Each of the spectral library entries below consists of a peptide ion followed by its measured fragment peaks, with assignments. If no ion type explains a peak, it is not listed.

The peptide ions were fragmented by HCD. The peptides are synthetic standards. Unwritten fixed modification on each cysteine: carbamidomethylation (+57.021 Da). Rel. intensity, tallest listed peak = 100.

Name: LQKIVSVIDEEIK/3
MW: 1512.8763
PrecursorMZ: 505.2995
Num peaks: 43
129.10 7 y1-H2O+
147.11 6 y1+
159.11 7 internal VS-CO
185.16 5 internal IV-CO
187.11 5 internal VS
213.16 3 internal IV
225.12 3 b2-NH3+
229.12 3 internal ID
242.15 10 b2+
245.08 3 internal DE
260.20 14 y2+
291.70 3 b5++
326.21 4 b6-H2O++
335.22 5 b6++
370.25 5 b3+
373.70 22 y6++
374.12 10 internal DEE
375.75 4 b7-H2O++
384.75 7 b7++
389.24 3 y3+
423.24 3 y7++
428.29 4 internal KIVS
469.32 3 internal QKIV
483.33 8 b4+
487.20 8 internal IDEE
499.30 4 p-H2O+++
500.27 3 y4-H2O+
518.28 19 y4+
582.40 11 b5+
633.31 100 y5+
636.87 17 y11++
651.42 12 b6-H2O+
669.43 23 b6+
691.90 10 y12-H2O++
692.39 17 y12-NH3++
700.90 7 y12++
746.39 92 y6+
750.49 7 b7-H2O+
768.50 31 b7+
845.46 13 y7+
932.49 17 y8+
1031.57 4 y9+
1144.65 3 y10+
Confidence: high

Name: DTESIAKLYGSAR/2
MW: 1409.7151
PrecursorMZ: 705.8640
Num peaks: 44
158.09 3 y1-NH3+
173.13 9 internal SI-CO
175.12 18 y1+
189.09 28 a2+
199.07 41 b2-H2O+
200.14 13 internal AK
201.12 6 internal SI
203.10 2 internal TE-CO
213.09 2 internal TE-H2O
217.08 47 b2+
229.13 3 y2-NH3+
231.10 6 internal TE
246.16 4 y2+
272.16 3 internal SIA
312.16 6 internal ESI-H2O
313.22 4 internal IAK
318.13 5 a3+
328.11 33 b3-H2O+
330.17 3 internal ESI
333.19 4 y3+
346.12 16 b3+
373.18 5 y4-NH3+
390.21 21 y4+
397.73 6 y7++
415.15 50 b4-H2O+
433.16 24 b4+
433.25 7 y8++
528.23 9 b5-H2O+
533.31 7 y10++
536.25 6 y5-NH3+
553.27 50 y5+
588.82 2 y11-H2O++
597.83 4 y11++
648.35 5 y12++
649.33 4 y6-NH3+
666.36 67 y6+
777.43 5 y7-NH3+
794.45 54 y7+
848.46 8 y8-NH3+
858.46 3 b8+
865.49 100 y8+
978.57 21 y9+
1065.60 27 y10+
1194.65 10 y11+
Confidence: high